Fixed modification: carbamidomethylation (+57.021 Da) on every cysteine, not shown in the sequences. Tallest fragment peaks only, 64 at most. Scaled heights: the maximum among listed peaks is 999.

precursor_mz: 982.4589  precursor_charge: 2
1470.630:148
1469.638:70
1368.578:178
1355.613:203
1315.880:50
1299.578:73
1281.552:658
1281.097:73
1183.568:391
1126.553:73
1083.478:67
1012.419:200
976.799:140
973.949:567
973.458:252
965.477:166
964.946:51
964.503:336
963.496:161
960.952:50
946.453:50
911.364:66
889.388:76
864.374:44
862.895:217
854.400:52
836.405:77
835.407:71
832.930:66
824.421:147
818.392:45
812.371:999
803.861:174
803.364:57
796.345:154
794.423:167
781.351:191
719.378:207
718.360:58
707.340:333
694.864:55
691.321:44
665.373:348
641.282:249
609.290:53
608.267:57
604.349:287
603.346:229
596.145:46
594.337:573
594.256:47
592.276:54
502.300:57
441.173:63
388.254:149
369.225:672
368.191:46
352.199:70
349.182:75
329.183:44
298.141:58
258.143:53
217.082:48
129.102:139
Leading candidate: [-17.0265]-QKTPGNGDGGSTSEAPQPPR
Confidence in the match: 0.99
Other contenders: -
Modifications: cyclisation to pyroglutamate on the N-terminus
Molecular formula: C80H126N26O32
Calculated mass: 1962.9031 Da
Precursor mass error: +0.1 ppm
Backbone bonds with an ion: 11 of 19
From protein: Mortality factor 4-like protein 2 (MORF4L2, Q15014)
Taxon: Homo sapiens
Stretches of unproven order: Q1-K2, P4-G5, G7-D8, G10-T12, P16-Q17, P18-R20
Peak labels:
1470.630:148 [none]
1469.638:70 [y15]
1368.578:178 [none]
1355.613:203 [y14]
1315.880:50 [none]
1299.578:73 [none]
1281.552:658 [b14-H2O]
1281.097:73 [none]
1183.568:391 [y12]
1126.553:73 [y11]
1083.478:67 [b12]
1012.419:200 [none]
976.799:140 [none]
973.949:567 [p-NH3++]
973.458:252 [p-H2O++]
965.477:166 [y9-NH3]
964.946:51 [none]
964.503:336 [y9-H2O]
963.496:161 [none]
960.952:50 [none]
946.453:50 [none]
911.364:66 [none]
889.388:76 [none]
864.374:44 [none]
862.895:217 [y18++]
854.400:52 [none]
836.405:77 [none]
835.407:71 [none]
832.930:66 [none]
824.421:147 [none]
818.392:45 [none]
812.371:999 [y17++]
803.861:174 [y17-NH3++]
803.364:57 [y17-H2O++]
796.345:154 [none]
794.423:167 [y7]
781.351:191 [b8]
719.378:207 [none]
718.360:58 [none]
707.340:333 [none]
694.864:55 [none]
691.321:44 [none]
665.373:348 [y6]
641.282:249 [b14-H2O++]
609.290:53 [b6]
608.267:57 [none]
604.349:287 [none]
603.346:229 [none]
596.145:46 [none]
594.337:573 [y5]
594.256:47 [none]
592.276:54 [b6-NH3]
502.300:57 [none]
441.173:63 [internal-PGNGD]
388.254:149 [none]
369.225:672 [y3]
368.191:46 [none]
352.199:70 [y3-NH3]
349.182:75 [none]
329.183:44 [none]
298.141:58 [internal-EAP]
258.143:53 [none]
217.082:48 [internal-SE]
129.102:139 [none]

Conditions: The sample was taken from Homo sapiens. Proteins were cut into peptides with trypsin. The experiment used HCD for fragmentation.